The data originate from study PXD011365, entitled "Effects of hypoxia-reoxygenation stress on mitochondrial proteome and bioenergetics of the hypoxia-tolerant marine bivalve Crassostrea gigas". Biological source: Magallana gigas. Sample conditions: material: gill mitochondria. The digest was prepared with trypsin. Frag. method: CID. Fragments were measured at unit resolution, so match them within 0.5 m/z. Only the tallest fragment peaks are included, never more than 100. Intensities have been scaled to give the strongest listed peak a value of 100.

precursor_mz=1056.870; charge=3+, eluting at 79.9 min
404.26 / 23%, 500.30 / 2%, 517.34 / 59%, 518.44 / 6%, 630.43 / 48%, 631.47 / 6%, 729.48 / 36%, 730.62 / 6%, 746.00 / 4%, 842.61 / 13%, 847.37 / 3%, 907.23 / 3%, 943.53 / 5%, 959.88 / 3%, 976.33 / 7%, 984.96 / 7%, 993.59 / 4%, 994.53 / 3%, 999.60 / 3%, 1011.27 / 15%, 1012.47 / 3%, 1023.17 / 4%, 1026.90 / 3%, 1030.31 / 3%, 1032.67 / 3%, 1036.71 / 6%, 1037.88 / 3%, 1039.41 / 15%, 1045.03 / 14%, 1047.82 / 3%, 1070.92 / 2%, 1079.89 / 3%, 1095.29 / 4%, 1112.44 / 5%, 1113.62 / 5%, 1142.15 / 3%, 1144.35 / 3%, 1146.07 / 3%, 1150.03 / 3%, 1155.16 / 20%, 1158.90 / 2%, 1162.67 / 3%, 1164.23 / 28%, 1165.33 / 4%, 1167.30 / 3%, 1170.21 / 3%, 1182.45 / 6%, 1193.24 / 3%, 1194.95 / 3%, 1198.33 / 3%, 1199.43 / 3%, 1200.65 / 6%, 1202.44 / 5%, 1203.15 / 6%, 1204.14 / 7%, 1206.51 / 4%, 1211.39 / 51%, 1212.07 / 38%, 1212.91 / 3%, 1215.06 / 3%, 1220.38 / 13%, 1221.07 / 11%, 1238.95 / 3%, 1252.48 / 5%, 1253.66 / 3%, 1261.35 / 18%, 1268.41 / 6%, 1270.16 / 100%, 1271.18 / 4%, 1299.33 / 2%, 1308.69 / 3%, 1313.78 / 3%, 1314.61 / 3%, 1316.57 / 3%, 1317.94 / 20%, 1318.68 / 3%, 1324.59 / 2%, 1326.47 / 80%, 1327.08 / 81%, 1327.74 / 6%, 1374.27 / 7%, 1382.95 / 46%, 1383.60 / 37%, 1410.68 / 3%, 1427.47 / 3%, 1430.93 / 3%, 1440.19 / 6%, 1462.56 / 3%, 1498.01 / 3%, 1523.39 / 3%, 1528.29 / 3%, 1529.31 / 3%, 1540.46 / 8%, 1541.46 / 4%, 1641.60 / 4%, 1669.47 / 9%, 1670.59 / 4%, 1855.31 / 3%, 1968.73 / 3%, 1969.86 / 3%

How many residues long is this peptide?
26 residues.

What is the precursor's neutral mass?
Evaluating 3 × (m/z − 1.00728) gives 3167.588 Da.

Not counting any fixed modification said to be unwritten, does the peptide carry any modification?
No, nothing to report.

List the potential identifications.
QVQDYETFTSDLLEWIEQTIVILNDR (confidence 0.99)

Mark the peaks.
404.26  y3
500.30  y4-NH3
517.34  y4
518.44  y4 isotope
630.43  y5
631.47  y5 isotope
729.48  y6
730.62  y6 isotope
842.61  y7
847.37  b7-NH3
943.53  y8
993.59  b8-H2O
1113.62  b18^2
1155.16  b19-H2O^2
1164.23  b19^2
1200.65  y10
1220.38  b20^2
1261.35  b21-H2O^2
1268.41  y21^2
1270.16  b21^2
1313.78  y11
1317.94  b22-H2O^2
1327.08  b22^2
1374.27  b23-H2O^2
1382.95  b23^2
1410.68  b12-NH3

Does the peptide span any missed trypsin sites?
It has none.